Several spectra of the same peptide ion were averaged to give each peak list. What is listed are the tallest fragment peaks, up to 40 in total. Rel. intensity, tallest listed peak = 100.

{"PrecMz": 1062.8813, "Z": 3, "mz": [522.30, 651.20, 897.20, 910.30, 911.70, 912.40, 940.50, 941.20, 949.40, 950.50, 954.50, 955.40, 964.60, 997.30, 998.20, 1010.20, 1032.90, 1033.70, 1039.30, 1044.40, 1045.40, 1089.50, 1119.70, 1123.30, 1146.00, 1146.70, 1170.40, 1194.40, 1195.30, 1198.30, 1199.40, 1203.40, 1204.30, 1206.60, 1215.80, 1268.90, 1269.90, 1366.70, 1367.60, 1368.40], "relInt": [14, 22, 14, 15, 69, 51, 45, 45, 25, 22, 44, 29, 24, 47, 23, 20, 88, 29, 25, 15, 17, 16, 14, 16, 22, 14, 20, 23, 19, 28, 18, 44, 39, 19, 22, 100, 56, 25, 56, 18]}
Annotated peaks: y8 at 949.40, y16++ at 940.50, y17++ at 997.30, y18++ at 1032.90, y19++ at 1089.50, y20++ at 1146.00, y21++ at 1203.40, y22++ at 1268.90, y24++ at 1366.70, y24+++ at 911.70, b6 at 651.20, b9 at 1010.20, b10 at 1123.30, b11 at 1194.40, b20++ at 1119.70, b8 or b16++ at 897.20, b11 iso1 at 1195.30
Best candidate: Q(pyro)DLDPVMDLLALYQGHLANFPDIIHVQK - 90%
Order not shown by the fragments: Q1-D4, P5-V6, Y13-F20, P21-K28

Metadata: Organism: Rattus norvegicus. For these spectra the fragmentation method was CID. Fragment masses are of low resolution, good to about 0.5 m/z.